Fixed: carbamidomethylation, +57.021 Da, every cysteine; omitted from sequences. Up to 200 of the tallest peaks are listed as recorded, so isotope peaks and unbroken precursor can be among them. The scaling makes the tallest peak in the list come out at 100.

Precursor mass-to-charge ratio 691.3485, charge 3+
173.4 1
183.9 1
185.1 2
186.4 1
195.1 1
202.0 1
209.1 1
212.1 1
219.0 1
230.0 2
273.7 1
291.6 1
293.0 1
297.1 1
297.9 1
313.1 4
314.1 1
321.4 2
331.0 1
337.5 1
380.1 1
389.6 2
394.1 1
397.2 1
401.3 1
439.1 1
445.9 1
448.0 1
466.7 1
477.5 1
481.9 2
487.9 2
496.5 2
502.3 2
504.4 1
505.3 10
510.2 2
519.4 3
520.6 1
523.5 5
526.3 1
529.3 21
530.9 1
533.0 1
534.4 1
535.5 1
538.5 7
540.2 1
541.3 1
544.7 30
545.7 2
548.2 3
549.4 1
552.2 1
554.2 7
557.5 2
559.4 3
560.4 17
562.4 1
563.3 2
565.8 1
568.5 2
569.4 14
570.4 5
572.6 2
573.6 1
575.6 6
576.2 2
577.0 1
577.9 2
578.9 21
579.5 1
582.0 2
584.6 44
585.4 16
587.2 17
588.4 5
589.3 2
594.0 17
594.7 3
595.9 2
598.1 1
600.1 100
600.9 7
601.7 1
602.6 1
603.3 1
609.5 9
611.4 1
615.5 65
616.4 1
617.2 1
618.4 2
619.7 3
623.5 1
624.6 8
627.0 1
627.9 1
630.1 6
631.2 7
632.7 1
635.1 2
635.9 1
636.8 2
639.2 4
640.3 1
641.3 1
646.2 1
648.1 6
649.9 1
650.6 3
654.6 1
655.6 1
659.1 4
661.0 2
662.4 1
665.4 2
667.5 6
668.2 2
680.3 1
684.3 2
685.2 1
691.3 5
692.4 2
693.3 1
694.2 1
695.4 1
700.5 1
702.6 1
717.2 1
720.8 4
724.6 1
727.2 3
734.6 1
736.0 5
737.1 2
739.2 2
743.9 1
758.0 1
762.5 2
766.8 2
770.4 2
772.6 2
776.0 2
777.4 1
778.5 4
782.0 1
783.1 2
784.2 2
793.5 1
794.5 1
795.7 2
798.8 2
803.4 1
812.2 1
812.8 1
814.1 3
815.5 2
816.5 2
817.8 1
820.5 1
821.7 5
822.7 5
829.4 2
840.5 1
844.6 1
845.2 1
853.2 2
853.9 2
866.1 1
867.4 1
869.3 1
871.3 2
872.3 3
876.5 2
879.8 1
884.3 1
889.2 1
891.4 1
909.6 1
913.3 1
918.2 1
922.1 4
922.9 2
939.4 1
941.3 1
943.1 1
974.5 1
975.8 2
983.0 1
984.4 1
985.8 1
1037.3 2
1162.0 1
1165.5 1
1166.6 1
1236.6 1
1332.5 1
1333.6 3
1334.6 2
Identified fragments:
| m/z | ion |
|---|---|
| 505.3 | y4 |
| 778.5 | y6 +HK(+8.01) |
| 519.4 | y8^2+ +MQ |
| 667.5 | y11^2+ +PAQ |
| 736.0 | y12^2+ +H |
| 529.3 | y13^3+ +D |
| 922.1 | y16^2+ +TVG |
| 739.2 | b7 |
| 584.6 | b16^3+ |
| 313.1 | b3-H2O |
| 578.9 | b16-H2O^3+ |
Top candidate: NDTVGDHPAQMQHK(+8.01)PSK(+8.01)R(+10.01) - high, 99%
PTMs: a heavy SILAC label on K14, a heavy SILAC label on K17 and a heavy SILAC label on R18
Calculated monoisotopic mass: 2071.0228 Da
Precursor mass error: +0.4 ppm
Explained intensity: 17%
Cleavages seen: 8 of 17
Species: Homo sapiens
Neutral mass: 2071.024 Da
Order taken from the database: N1-D2, T3-G5, P8-Q10, M11-Q12, H13-K14, P15-S16, K17-R18

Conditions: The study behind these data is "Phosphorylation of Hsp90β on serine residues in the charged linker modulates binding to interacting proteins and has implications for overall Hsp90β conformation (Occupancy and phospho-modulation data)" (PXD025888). Sample organism: Homo sapiens. MS used: Orbitrap Fusion. The fragment scans are low resolution (about ±0.5 m/z).